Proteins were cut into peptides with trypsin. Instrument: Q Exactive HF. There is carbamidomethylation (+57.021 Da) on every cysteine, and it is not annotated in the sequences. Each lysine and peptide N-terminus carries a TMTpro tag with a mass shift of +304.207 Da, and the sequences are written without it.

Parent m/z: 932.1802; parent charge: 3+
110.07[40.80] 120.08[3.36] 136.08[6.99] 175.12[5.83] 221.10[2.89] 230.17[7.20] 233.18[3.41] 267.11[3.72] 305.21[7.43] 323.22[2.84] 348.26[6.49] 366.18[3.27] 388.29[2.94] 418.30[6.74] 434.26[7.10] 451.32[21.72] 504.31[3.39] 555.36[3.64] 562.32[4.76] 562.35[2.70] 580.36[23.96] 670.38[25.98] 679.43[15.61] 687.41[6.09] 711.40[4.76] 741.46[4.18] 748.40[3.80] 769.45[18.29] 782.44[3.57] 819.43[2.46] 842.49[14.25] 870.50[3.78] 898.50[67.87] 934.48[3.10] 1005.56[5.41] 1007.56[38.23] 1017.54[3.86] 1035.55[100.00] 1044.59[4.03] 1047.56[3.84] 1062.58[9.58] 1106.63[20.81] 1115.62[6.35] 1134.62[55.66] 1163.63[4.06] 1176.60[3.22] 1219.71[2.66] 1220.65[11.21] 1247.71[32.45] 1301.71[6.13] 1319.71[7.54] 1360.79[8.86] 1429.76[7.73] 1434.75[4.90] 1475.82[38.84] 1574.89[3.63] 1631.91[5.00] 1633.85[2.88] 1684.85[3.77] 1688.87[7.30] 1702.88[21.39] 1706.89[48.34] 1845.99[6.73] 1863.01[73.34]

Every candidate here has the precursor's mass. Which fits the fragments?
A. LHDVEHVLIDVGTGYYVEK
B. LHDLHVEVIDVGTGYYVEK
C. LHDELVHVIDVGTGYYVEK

Option A: LHDVEHVLIDVGTGYYVEK. The counts of b and y ions that match are 22 for A, 18 for B and 18 for C.

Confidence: 0.99
Peaks accounted for: 110.07 imm. H, 136.08 imm. Y, 267.11 int EH, 305.21 intact tag, 366.18 int VEH, 418.30 b1, 451.32 y1, 555.36 b2, 562.35 y2-H2O, 580.36 y2, 670.38 b3, 679.43 y3, 741.46 a4, 769.45 b4, 842.49 y4, 870.50 a5, 898.50 b5, 1005.56 y5, 1007.56 a6, 1017.54 b6-H2O, 1035.55 b6, 1062.58 y6, 1106.63 a7, 1134.62 b7, 1163.63 y7, 1219.71 a8, 1220.65 y8, 1247.71 b8, 1301.71 y9-H2O, 1319.71 y9, 1360.79 b9, 1434.75 y10, 1475.82 b10, 1574.89 b11, 1631.91 b12